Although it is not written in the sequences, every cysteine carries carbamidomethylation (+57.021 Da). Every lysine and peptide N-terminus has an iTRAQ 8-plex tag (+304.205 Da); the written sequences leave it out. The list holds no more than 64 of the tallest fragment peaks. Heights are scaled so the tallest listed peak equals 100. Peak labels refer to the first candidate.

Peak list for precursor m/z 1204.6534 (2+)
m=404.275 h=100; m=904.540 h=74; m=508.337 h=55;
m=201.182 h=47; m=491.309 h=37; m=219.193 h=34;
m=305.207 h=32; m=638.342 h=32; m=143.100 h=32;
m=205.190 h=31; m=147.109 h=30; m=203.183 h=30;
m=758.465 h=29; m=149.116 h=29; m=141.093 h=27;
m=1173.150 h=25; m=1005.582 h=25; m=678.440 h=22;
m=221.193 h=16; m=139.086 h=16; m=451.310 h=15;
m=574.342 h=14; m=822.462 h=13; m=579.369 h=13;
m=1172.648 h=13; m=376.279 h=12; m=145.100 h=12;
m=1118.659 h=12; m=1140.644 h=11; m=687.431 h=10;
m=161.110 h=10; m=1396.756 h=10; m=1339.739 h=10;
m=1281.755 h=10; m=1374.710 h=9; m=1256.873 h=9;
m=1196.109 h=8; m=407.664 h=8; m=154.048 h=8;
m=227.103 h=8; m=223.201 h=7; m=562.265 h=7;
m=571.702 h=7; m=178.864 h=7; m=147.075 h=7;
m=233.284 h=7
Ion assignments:
- internal-PE, 227.103
- intact tag, 305.207
- a1, 376.279
- b1, 404.275
- y1, 451.310
- b2, 491.309
- y2, 508.337
- b3-CH4SO, 574.342
- y3, 579.369
- b3, 638.342
- y4, 678.440
- b4-CH4SO, 687.431
- b5-CH4SO, 758.465
- b5, 822.462
- y6, 904.540
- y7, 1005.582
- y8, 1118.659
- parent-CH4SO++, 1172.648
- parent-CH4SO++ 13C, 1173.150
- parent-NH3++, 1196.109
Ranking:
* VSM(ox)LATM(ox)GYITPEVAGK (prob. 0.99)
Molecular formula: C92[13C]14H178N24[15N]2O32S2; Mass error: -1.2 ppm; Explained intensity: 56%; Cleavages seen: 11 of 16; Neutral mass: 2407.292 Da; Stretches of unproven order: L4-A5, T6-Y9, P12-E13

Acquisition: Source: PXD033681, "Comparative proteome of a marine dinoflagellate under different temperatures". Species: Prorocentrum donghaiense. Proteins were cut into peptides with trypsin. Measured on Q Exactive (HCD).